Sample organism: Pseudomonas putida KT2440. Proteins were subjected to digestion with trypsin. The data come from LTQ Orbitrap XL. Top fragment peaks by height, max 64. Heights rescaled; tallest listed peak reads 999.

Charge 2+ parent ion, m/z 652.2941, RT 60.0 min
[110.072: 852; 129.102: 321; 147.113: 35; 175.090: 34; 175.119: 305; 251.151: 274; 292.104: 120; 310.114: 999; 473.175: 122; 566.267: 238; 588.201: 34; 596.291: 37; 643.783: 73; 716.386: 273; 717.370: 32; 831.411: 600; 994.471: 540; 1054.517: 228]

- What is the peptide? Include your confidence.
  1. DGHYDGTVFHR: 0.99

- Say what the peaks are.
  110.072: immonium H
175.119: y1
292.104: b3-H2O
310.114: b3
473.175: b4
566.267: y9(2+)
588.201: b5
643.783: precursor-NH3(2+)
716.386: y6
831.411: y7
994.471: y8